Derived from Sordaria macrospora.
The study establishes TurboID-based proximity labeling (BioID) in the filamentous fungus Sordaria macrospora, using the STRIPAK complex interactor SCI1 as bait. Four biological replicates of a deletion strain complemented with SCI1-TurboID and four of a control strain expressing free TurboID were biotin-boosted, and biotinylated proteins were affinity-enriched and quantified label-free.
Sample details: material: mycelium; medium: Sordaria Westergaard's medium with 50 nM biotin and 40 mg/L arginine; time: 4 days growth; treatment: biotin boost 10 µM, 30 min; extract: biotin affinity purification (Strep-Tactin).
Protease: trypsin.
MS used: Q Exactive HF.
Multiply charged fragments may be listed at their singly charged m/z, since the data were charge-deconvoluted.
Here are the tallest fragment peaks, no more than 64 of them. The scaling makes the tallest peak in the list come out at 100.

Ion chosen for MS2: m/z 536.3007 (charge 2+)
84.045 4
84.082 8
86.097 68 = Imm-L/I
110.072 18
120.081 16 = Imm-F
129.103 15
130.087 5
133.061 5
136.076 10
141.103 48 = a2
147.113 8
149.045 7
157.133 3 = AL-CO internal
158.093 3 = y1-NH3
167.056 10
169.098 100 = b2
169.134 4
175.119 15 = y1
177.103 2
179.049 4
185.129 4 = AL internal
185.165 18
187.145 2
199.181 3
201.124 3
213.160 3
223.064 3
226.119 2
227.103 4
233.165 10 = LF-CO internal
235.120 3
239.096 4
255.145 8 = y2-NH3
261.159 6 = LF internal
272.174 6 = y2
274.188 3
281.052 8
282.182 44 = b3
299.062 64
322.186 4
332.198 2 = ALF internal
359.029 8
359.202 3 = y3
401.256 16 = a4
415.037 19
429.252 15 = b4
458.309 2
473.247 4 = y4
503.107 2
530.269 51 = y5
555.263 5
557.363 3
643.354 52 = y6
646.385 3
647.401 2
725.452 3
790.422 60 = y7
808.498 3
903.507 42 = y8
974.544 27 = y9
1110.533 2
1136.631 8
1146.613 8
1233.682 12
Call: PALFIGNSPR, probability 0.99
Elemental formula: C49H78N14O13 | Mass error: -0.4 ppm | Share of listed intensity explained: 66% | Backbone bonds with an ion: 9 of 9 | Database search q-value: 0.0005 | Source protein: Adenylosuccinate lyase (SMACR_05360, A0A8S8ZNG2) | Precursor neutral mass: 1070.587 Da | Cleavage: one end was not made by the enzyme | Order not shown by the fragments: none